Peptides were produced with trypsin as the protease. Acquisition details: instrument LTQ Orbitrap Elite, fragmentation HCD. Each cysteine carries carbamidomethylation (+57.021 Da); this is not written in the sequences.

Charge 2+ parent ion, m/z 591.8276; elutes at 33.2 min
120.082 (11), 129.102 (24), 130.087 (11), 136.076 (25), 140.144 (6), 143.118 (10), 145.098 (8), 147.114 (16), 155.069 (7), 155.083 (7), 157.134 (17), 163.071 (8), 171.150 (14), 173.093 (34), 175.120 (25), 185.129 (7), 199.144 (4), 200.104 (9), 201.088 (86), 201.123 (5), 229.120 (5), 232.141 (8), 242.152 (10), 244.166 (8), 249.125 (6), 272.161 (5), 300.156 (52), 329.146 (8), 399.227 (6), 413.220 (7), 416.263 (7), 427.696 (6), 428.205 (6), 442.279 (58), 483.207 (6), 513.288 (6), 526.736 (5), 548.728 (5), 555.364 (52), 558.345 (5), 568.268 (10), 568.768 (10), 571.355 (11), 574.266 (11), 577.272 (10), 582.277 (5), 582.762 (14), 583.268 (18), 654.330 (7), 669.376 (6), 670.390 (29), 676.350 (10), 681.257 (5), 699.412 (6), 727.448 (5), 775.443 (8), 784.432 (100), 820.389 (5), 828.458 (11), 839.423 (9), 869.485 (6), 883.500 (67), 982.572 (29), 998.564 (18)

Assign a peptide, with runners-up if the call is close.
AQ[Deamidated]VVNDLPIGR (confident)

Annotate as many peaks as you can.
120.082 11 unknown
129.102 24 unknown
130.087 11 unknown
136.076 25 unknown
140.144 6 unknown
143.118 10 unknown
145.098 8 unknown
147.114 16 unknown
155.069 7 unknown
155.083 7 unknown
157.134 17 unknown
163.071 8 unknown
171.150 14 int(VV-CO)
173.093 34 a2
175.120 25 y1
185.129 7 unknown
199.144 4 int(VV)
200.104 9 unknown
201.088 86 b2
201.123 5 int(Q[Deamidated]V-CO)
229.120 5 int(Q[Deamidated]V)
232.141 8 y2
242.152 10 unknown
244.166 8 unknown
249.125 6 unknown
272.161 5 a3
300.156 52 b3
329.146 8 int(VND)
399.227 6 b4
413.220 7 unknown
416.263 7 unknown
427.696 6 unknown
428.205 6 unknown
442.279 58 y4
483.207 6 unknown
513.288 6 unknown
526.736 5 unknown
548.728 5 unknown
555.364 52 y5
558.345 5 unknown
568.268 10 unknown
568.768 10 unknown
571.355 11 unknown
574.266 11 unknown
577.272 10 unknown
582.277 5 unknown
582.762 14 unknown
583.268 18 unknown
654.330 7 unknown
669.376 6 unknown
670.390 29 y6
676.350 10 unknown
681.257 5 unknown
699.412 6 unknown
727.448 5 unknown
775.443 8 unknown
784.432 100 y7
820.389 5 unknown
828.458 11 unknown
839.423 9 unknown
869.485 6 unknown
883.500 67 y8
982.572 29 y9
998.564 18 unknown

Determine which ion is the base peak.
That peak, m/z 784.432, is y7: the last 7 residues (NDLPIGR), charge 1+.

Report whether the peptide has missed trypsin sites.
No.

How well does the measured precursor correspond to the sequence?
Computed m/z 591.8275, giving +0.2 ppm error.